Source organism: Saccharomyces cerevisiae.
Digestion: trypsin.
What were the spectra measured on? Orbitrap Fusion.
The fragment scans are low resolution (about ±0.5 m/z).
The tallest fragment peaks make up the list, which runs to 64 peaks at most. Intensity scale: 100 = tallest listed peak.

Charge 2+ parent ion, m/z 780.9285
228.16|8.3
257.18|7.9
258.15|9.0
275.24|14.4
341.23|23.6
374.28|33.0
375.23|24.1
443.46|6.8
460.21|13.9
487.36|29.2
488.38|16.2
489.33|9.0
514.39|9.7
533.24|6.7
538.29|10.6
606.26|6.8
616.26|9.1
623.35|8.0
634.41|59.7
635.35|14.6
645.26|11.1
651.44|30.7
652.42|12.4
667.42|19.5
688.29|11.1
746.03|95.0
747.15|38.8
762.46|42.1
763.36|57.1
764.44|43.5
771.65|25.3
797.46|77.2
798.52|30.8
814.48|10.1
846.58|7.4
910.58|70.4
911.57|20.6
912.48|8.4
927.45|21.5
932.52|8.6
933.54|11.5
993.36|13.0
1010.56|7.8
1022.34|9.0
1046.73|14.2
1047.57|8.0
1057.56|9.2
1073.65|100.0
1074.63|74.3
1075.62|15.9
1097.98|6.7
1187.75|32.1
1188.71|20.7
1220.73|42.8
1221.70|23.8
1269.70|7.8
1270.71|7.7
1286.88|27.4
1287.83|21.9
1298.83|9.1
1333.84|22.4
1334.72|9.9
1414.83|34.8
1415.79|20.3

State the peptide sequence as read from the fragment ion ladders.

For precursor m/z 780.9285 and charge 2+: neutral mass 1559.842 Da.

y-ion ladder, read starting at the C-terminus, from H2O plus a proton (19.018):
y2 275.24: +256.22 = a gap consistent with K/Q + K/Q
y3 374.28: +99.04 = V
y4 487.36: +113.08 = L/I
y5 634.41: +147.05 = a gap consistent with F, or M(+15.99)
y6 797.46: +163.05 = Y
y7 910.58: +113.12 = L/I
y8 1073.65: +163.07 = Y
y9 1220.73: +147.08 = F
y10 1333.84: +113.11 = L/I
MH+ exceeds the last y ion by 227.01, corresponding to perhaps A + R, or K/Q + V, or L/I + N (order unknown)

b ladder as read from the N-terminus, with a proton (1.007) as the base:
b2 228.16: +227.15 = perhaps A + R, or K/Q + V, or L/I + N (order unknown)
b3 341.23: +113.07 = L/I
b4 488.38: +147.15 = F
b5 651.44: +163.06 = Y
b7 927.45: +276.01 = perhaps E + F, or E + M(+15.99), or L/I + Y (order unknown)
b9 1187.75: +260.30 = perhaps E + M, or F + L/I, or L/I + M(+15.99), or P + Y (order unknown)
b10 1286.88: +99.13 = V
b11 1414.83: +127.95 = K/Q
Between the last b ion and the whole peptide (MH+ - H2O): 128.01 = K/Q

Reading, N- to C-terminus: {227.15}LFYLY{147.05}LV(K/Q)(K/Q) (unresolved stretches are given as masses). Leu and Ile weigh the same, so both are written L.

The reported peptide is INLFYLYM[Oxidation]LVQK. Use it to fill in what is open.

Gap 227.15 -> IN (227.127)
Gap 147.05 -> M[Oxidation] (147.035)
Peptide mass: 1559.842 Da (calculated).

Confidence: 99%
Peak identities: 228.16 is b2, 257.18 is y2-H2O, 258.15 is y2-NH3, 275.24 is y2, 341.23 is b3, 374.28 is y3, 487.36 is y4, 488.38 is b4, 623.35 is a5, 634.41 is y5, 635.35 is y5 13C, 651.44 is b5, 652.42 is b5 13C, 667.42 is y10++, 797.46 is y6, 798.52 is y6 13C, 910.58 is y7, 911.57 is y7 13C, 927.45 is b7, 1057.56 is b8-NH3, 1073.65 is y8, 1187.75 is b9, 1188.71 is b9 13C, 1220.73 is y9, 1221.70 is y9 13C, 1269.70 is b10-NH3, 1270.71 is b10-NH3 13C, 1286.88 is b10, 1287.83 is b10 13C, 1333.84 is y10, 1334.72 is y10 13C, 1414.83 is b11, 1415.79 is b11 13C